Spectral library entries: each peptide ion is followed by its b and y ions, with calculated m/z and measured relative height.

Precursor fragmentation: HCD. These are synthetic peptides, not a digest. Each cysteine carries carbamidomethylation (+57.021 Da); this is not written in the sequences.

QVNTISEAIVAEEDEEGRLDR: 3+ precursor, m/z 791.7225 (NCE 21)
175.1190	3	y1
228.1343	19	b2
308.6799	1	y5++
342.1772	4	b3
437.7225	1	y7++
443.2249	4	b4
556.3090	4	b5
559.7573	1	y9++
624.2786	2	y10++
643.3409	1	b6
659.7971	4	y11++
709.3313	7	y12++
765.8734	7	y13++
772.3835	1	b7
801.3919	12	y14++
865.9132	10	y15++
874.4377	1	y7
909.4292	100	y16++
965.9713	24	y17++
1016.4951	12	y18++
1073.5166	39	y19++
1123.0508	2	y20++

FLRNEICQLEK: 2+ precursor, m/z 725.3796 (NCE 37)
147.1128	50	y1
261.1598	7	b2
276.1554	25	y2
330.6768	9	b5++
387.2189	9	b6++
389.2395	17	y3
417.2609	15	b3
467.2342	9	b7++
517.2980	3	y4
531.3038	7	b4
587.8055	1	b9++
595.3033	1	y9++
660.3464	100	b5
677.3287	11	y5
773.4304	84	b6
919.4553	1	y7
933.4611	49	b7
1061.5197	71	b8
1174.6038	11	b9
1189.5994	1	y9
1303.6464	13	b10

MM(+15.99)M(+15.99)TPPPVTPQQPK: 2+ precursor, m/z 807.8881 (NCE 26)
147.1128	1	y1
244.1656	10	y2
279.0832	17	b2
372.2242	1	y3
426.1186	11	b3
447.7558	1	y8++
496.2822	2	y9++
527.1663	37	b4
544.8086	26	y10++
597.3355	17	y5
624.2190	2	b5
668.8501	2	y12++
698.3832	8	y6
721.2718	1	b6
742.3678	2	y13++
894.5043	6	y8
917.3929	3	b8
991.5571	20	y9
1018.4406	5	b9
1088.6099	100	y10
1189.6576	10	y11
1336.6930	7	y12
1371.6106	3	b12

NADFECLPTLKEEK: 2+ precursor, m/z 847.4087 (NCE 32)
147.1128	8	y1
186.0873	66	b2
276.1554	10	y2
301.1143	36	b3
405.1980	12	y3
448.1827	12	b4
533.2930	24	y4
559.2997	2	y9++
577.2253	11	b5
623.8210	4	y10++
646.3770	10	y5
697.3552	12	y11++
737.2559	6	b6
747.4247	6	y6
754.8687	11	y12++
790.3873	6	y13++
844.4775	100	y7
850.3400	5	b7
957.5615	21	y8
1117.5922	30	y9
1246.6348	23	y10
1393.7031	15	y11
1418.6620	2	b12
1508.7301	9	y12
1547.7046	1	b13

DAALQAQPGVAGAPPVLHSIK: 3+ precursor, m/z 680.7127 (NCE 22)
147.1128	11	y1
187.0713	25	b2
258.1085	89	b3
371.1925	44	b4
445.7766	35	y8++
499.2511	17	b5
570.2882	17	b6
671.8957	81	y14++
698.3468	10	b7
735.9250	19	y15++
771.4435	90	y16++
835.4728	100	y17++
890.5458	45	y8
892.0149	27	y18++
927.5334	10	y19++
1018.6044	9	y10
1089.6415	8	y11

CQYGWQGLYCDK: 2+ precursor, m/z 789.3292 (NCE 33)
147.1128	18	y1
262.1397	26	y2
289.0965	100	b2
422.1704	57	y3
452.1598	25	b3
535.2422	6	y8++
585.2337	55	y4
698.3178	9	y5
755.3392	69	y6
823.3192	5	b6
883.3978	27	y7
1069.4772	21	y8
1126.4987	54	y9
1289.5619	50	y10

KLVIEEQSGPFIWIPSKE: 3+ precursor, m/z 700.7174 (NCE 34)
148.0604	4	y1
242.1863	2	b2
276.1554	16	y2
341.2547	6	b3
356.7156	1	b6++
363.1874	10	y3
454.3388	8	b4
460.2402	100	y4
464.2609	1	b8++
492.7717	2	b9++
541.2980	4	b10++
558.8080	3	y9++
573.3243	18	y5
583.3813	6	b5
614.8323	2	b11++
671.3743	1	b12++
712.4240	5	b6
759.4036	10	y6
764.4139	3	b13++
840.4825	3	b7
872.4876	5	y7
927.5146	3	b8
984.5360	11	b9
986.5250	1	y17++
1019.5560	2	y8
1116.6088	2	y9
1173.6302	1	y10
1228.6572	6	b11
1341.7413	3	b12